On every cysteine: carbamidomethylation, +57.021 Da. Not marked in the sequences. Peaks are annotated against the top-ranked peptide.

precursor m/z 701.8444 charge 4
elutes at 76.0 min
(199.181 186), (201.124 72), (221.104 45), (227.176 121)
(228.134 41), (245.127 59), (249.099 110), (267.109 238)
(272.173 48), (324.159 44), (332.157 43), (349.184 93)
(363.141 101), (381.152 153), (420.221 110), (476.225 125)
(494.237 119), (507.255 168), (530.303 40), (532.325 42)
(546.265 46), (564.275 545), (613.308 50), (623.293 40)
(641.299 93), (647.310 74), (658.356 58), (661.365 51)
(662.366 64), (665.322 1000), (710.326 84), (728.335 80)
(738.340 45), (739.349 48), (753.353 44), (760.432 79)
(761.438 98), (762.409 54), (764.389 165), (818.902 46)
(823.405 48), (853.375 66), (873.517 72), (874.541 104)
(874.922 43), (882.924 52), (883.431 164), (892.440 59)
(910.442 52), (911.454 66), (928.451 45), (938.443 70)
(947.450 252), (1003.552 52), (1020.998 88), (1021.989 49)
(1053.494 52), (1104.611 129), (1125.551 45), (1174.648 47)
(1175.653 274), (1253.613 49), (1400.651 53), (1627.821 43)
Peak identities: 349.18 (y3), 420.22 (y4), 507.26 (y5), 564.28 (y6), 665.32 (y7), 764.39 (y8), 911.45 (y9), 892.44 (y24^3), 267.11 (b2), 381.15 (b3), 494.24 (b4), 641.30 (b5), 728.34 (b6), 928.45 (b8), 818.90 (b14^2), 546.27 (b14^3), 883.43 (b15^2), 947.45 (b16^2), 1021.00 (b17^2), 245.13 (y2-17), 332.16 (y3-17), 647.31 (y7-18), 324.16 (y7-18^2), 249.10 (b2-18), 363.14 (b3-18), 476.23 (b4-18), 623.29 (b5-18), 710.33 (b6-18), 823.41 (b7-18), 910.44 (b8-18), 753.35 (b13-18^2), 874.92 (b15-17^2), 938.44 (b16-18^2), 613.31 (a5), 201.12 (internal SL), 228.13 (internal NL)
Proposed peptide: EHNLFSLSIDTEHLEQFVTGSASSR, 0.99
Elemental formula: C121H186N34O43
Theoretical neutral mass: 2803.3413 Da
Error: +2.6 ppm
Share of listed intensity explained: 69%
Cleavages seen: 16 of 24
Measured neutral mass: 2803.348 Da
Probable co-eluting peptide: LIATEIVEFLPR [z=2] - 227.18 (b2), 272.17 (y2), 532.33 (y4), 661.37 (y5), 760.43 (y6), 873.52 (y7), 1174.65 (y10)

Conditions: The proteins underwent trypsin digestion. Fragmentation: HCD.